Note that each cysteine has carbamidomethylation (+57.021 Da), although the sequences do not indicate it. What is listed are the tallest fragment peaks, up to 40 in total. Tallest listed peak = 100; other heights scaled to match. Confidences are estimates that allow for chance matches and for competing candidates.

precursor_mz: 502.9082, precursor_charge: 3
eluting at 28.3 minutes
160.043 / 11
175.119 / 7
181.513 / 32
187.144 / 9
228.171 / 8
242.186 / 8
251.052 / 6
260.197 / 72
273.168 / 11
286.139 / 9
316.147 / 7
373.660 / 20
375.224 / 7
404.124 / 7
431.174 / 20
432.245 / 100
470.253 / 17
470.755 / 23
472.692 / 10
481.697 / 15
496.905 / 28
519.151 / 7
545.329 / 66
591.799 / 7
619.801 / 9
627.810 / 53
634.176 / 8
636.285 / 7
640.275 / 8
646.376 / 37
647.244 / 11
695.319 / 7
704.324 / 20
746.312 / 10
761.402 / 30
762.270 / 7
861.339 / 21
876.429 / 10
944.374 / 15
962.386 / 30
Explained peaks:
mz,ion
260.197,y2
375.224,y3
432.245,y4
545.329,y5
273.168,y5²⁺
646.376,y6
761.402,y7
876.429,y8
640.275,y11²⁺
704.324,y12²⁺
228.171,b2
316.147,b5²⁺
746.312,b6
373.660,b6²⁺
861.339,b7
431.174,b7²⁺
962.386,b8
481.697,b8²⁺
242.186,y2-H2O
695.319,y12-H2O²⁺
944.374,b8-H2O
472.692,b8-H2O²⁺
496.905,parent-H2O³⁺
286.139,internal IGD
404.124,internal CNE
519.151,internal CNED
Possible identities:
#1 VKCNEDDTIGDLK [99%]
Elemental formula: C61H103N17O25S; Explained intensity: 74%; Observed mass: 1505.703 Da; Stretches of unproven order: C3-E5, L12-K13

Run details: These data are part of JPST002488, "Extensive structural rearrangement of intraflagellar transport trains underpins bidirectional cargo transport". organism=Chlamydomonas reinhardtii. Sample details: strain: CC-4422 (dhc1b-3, mt+); genotype: dhc1b-3 temperature-sensitive dynein-2 heavy chain mutant; material: cilia; treatment: 34 °C for 10 hours, in situ DSSO cross-linking; medium: Tris-acetate-phosphate (TAP); extract: DSSO cross-linked peptides, size exclusion chromatography fraction; fraction: SEC B12. The peptides come from proteins digested with trypsin. The instrument used was Orbitrap Eclipse.